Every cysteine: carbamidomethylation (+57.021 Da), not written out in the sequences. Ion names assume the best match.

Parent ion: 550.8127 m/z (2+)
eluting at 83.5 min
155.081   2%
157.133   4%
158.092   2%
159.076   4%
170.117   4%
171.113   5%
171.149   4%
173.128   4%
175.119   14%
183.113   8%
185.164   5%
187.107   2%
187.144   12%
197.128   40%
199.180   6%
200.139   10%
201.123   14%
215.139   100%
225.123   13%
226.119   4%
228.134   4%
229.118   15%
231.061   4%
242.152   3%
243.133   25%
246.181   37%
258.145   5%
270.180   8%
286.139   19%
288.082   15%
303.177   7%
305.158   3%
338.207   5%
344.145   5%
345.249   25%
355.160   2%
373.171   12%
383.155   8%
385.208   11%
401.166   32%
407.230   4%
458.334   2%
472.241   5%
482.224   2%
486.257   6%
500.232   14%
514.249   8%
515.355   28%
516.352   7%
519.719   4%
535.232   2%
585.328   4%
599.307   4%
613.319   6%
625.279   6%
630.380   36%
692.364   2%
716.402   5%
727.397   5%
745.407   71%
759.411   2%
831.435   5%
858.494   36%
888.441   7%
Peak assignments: 215.139 [a2]; 745.407 [y7]; 246.181 [y2]; 630.380 [y6]; 858.494 [y8]; 401.166 [internal LDDG]; 515.355 [y5]; 243.133 [b2]; 345.249 [y3]; 286.139 [internal DGI]; 288.082 [internal DDG]; 229.118 [internal LD]; 201.123 [internal LD-CO]; 225.123 [b2-H2O]; 385.208 [internal DGIV]; 270.180 [internal GIV]; 625.279 [b6-H2O]; 338.207 [b3-H2O]; 344.145 [internal LDD]; 727.397 [y7-H2O]; 171.113 [internal GI]; 231.061 [internal DD]; 458.334 [y4]
First choice: ELLDDGIVVK, 99%
Formula: C49H85N11O17
Monoisotopic mass: 1099.6125 Da
Error: -1.5 ppm
Share of listed intensity explained: 67%
Cleavages seen: 7 of 9
Taxon: Ruegeria pomeroyi
Precursor neutral mass: 1099.611 Da

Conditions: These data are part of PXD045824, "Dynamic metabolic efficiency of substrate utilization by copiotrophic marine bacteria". The study's record names Alteromonas macleodii and Ruegeria pomeroyi DSS-3. Conditions of this sample: strain: DSS-3; material: cells; medium: acetate. The proteins were cleaved with trypsin. Spectra from Orbitrap Fusion.